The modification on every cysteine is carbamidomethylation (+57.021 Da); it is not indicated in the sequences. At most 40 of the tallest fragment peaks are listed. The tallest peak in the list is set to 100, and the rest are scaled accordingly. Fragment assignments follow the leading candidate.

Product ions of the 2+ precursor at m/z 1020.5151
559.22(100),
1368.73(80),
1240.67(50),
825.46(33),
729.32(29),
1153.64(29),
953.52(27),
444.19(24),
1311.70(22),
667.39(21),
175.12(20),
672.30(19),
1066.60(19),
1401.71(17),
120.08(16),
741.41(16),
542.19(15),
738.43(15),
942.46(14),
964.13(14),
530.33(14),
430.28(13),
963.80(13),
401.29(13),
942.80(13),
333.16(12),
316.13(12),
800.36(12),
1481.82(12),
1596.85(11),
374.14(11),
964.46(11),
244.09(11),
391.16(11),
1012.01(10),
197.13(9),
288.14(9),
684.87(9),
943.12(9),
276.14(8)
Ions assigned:
175.12: y1
401.29: y3
530.33: y4
667.39: y5
738.43: y6
825.46: y7
953.52: y8
1066.60: y9
1153.64: y10
1240.67: y11
1311.70: y12
1368.73: y13
684.87: y13 2+
1481.82: y14
741.41: y14 2+
1596.85: y15
316.13: b3
444.19: b4
559.22: b5
672.30: b6
729.32: b7
800.36: b8
542.19: b5-NH3
288.14: a3
1012.01: prec-NH3 2+
244.09: internal QD
276.14: internal FQ
333.16: internal GFQ
391.16: internal FQD
120.08: immonium F
Assignment: [Gln->pyro-Glu]-QGFQDLGASSLQSAHELLR
Probability: 99%
Modifications: cyclisation to pyroglutamate on the N-terminus
Error: +4.1 ppm
Order not fixed by the main ion series: Q1-F3

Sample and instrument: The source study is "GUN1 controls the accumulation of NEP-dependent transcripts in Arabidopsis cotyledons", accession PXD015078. Organism(s): Arabidopsis thaliana. The sample: strain: Col-0; genotype: wild type; material: seedlings (cotyledons); treatment: lincomycin; time: 6 days after sowing; extract: soluble protein fraction. Digestion of the proteins employed trypsin. The instrument used was Q Exactive.